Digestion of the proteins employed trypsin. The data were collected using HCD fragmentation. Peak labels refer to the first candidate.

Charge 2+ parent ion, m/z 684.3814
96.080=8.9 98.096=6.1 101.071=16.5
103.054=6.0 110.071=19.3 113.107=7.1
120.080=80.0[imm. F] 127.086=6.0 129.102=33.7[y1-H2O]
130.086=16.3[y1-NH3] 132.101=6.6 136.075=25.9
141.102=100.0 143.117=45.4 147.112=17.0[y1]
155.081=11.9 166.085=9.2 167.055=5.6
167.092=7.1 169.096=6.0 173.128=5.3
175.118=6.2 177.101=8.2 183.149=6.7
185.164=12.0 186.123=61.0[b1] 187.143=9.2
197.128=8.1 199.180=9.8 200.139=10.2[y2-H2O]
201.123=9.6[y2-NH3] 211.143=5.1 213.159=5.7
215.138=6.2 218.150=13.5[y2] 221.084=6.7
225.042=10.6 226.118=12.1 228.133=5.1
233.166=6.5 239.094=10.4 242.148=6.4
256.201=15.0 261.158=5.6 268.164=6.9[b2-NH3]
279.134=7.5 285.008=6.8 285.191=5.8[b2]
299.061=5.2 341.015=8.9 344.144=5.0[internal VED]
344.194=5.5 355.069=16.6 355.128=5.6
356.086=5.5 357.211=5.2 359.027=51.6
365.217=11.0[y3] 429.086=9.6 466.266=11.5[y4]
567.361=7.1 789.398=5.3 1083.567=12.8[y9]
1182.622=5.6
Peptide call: [+57.0215]-KVEDLFLTFAK
Confidence in the match: likely, 80%
Could also be: K[+57.0215]VEDLFLTFAK - long shot, 10%
The doubt is over which residue is modified.